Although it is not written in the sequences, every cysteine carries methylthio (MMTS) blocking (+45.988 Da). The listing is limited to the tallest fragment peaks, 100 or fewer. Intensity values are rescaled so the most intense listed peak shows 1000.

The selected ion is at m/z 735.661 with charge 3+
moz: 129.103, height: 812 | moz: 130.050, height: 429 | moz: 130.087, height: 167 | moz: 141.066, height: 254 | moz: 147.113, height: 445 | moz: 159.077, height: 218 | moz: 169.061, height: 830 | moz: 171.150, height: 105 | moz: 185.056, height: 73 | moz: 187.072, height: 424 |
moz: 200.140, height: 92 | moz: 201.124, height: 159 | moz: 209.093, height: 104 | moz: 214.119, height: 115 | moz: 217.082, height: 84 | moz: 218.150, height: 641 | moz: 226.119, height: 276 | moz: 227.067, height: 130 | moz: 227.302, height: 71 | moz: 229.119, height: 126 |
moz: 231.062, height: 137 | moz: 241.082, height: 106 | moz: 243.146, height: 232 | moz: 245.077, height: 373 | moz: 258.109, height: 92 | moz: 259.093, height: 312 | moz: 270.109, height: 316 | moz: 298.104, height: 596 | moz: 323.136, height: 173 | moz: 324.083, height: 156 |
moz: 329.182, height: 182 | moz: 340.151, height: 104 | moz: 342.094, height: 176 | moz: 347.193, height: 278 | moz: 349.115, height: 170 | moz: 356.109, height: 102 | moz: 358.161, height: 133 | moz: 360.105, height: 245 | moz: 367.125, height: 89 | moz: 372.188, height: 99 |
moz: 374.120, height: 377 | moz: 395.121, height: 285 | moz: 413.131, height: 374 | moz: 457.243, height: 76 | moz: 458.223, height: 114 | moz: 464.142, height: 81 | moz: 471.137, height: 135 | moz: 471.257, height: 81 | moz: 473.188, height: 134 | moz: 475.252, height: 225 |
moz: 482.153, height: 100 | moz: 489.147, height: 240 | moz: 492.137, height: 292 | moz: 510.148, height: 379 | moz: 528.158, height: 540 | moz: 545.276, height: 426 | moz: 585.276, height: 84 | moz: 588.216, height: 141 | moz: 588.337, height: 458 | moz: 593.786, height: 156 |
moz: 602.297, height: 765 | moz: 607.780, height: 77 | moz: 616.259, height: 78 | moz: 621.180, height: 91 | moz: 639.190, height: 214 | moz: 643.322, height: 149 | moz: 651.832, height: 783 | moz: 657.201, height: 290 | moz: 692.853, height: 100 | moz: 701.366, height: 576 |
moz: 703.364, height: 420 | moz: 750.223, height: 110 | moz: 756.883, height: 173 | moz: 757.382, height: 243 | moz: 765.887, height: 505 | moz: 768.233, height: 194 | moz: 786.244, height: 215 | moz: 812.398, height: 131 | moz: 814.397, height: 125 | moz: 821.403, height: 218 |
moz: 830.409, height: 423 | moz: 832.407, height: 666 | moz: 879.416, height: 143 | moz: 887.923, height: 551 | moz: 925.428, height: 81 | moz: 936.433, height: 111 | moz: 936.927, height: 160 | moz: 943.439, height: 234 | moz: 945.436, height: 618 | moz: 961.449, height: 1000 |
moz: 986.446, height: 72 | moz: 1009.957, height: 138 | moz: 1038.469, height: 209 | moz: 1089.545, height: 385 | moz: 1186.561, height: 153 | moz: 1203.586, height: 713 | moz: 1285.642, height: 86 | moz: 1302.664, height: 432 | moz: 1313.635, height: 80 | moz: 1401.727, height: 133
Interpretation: EGEDDEEVVNKEEDLQEAK - near certain, 99%
Elemental formula: C89H141N23O42
Monoisotopic mass: 2203.9604 Da
Intensity explained: 81%
Bonds covered: 18 of 18
Neutral mass: 2203.961 Da
Order not fixed by the main ion series: none
Annotation:
  961.45 y8
  169.06 b2-H2O
  129.10 y1-H2O
  651.83 y11^2
  602.30 y10^2
  1203.59 y10
  832.41 y7
  218.15 y2
  945.44 y16^2
  298.10 b3-H2O
  701.37 y12^2
  887.92 y15^2
  528.16 b5-H2O
  765.89 y13^2
  588.34 y5
  147.11 y1
  1302.66 y11
  545.28 y9^2
  187.07 b2
  830.41 y14^2
  703.36 y6
  1089.55 y9
  374.12 DEE internal
  413.13 b4-H2O
  245.08 ED internal
  259.09 EE internal
  657.20 b6-H2O
  347.19 y3
  360.11 EDD internal
  757.38 y13-NH3^2
  489.15 EDDE internal
  943.44 y8-H2O
  243.15 NK internal
  475.25 y4
  821.40 y14-H2O^2
  159.08 a2
  786.24 b7-H2O
  1038.47 y18^2
  329.18 y3-H2O
  342.09 EDD-H2O internal
  756.88 y13-H2O^2
  130.09 y1-NH3
  936.93 y16-NH3^2
  201.12 y2-NH3
  593.79 y10-NH3^2
  1186.56 y10-NH3
  643.32 y11-NH3^2
  879.42 y15-NH3^2
  1009.96 y17^2
  231.06 DD internal
  473.19 DEEV internal
  1401.73 y12
  358.16 EEV internal
  227.07 ED-H2O internal
  229.12 EV internal
  814.40 y7-H2O
  214.12 VN internal
  458.22 y4-NH3
  936.43 y16-H2O^2
  241.08 EE-H2O internal
  340.15 EEV-H2O internal
  356.11 DEE-H2O internal
  692.85 y12-NH3^2
  372.19 NKE internal
  200.14 y2-H2O
  258.11 QE internal
  1285.64 y11-NH3
  217.08 ED-CO internal
  471.26 VNKE internal
  457.24 y4-H2O

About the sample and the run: Derived from Arabidopsis thaliana. Experimental condition: strain: Col-0; material: seedlings, 7-day-old; extract: streptavidin pull-down of biotinylated proteins, on-bead trypsin digest. Protease for the digest: trypsin. Acquisition: HCD on Orbitrap Exploris 480.